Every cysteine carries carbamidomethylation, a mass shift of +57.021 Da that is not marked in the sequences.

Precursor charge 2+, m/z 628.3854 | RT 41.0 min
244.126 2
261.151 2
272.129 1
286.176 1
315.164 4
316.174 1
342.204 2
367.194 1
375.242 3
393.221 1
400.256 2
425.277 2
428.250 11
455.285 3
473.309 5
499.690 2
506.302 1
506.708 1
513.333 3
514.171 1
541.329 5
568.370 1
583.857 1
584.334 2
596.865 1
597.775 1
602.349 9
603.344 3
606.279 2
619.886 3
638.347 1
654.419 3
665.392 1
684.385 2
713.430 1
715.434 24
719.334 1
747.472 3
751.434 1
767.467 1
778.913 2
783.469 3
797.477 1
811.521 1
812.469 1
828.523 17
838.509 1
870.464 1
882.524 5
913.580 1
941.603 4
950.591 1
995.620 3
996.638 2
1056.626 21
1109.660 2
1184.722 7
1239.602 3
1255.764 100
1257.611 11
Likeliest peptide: AKDILLEVLNK [confident]
Formula: C57H102N14O17 | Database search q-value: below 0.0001 | Taxon: Flavobacterium johnsoniae | Precursor neutral mass: 1254.756 Da | Residues whose order the peaks leave open: none
What each peak is: y2-NH3 244.13, y2 261.15, b3 315.16, int. DIL 342.20, a4 400.26, b4 428.25, int. DILL 455.29, y4 473.31, b5 541.33, y10-H2O 2+ 583.86, y5-H2O 584.33, y5 602.35, b6 654.42, y6 715.43, b7 783.47, y7 828.52, b8 882.52, y8 941.60, b9 995.62, y9 1056.63, b10 1109.66, y10 1184.72, parent 1255.76

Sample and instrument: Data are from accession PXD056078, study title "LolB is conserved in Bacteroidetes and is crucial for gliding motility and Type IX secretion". Derived from Flavobacterium johnsoniae. Protein cleavage by trypsin. Instrument | timsTOF Pro.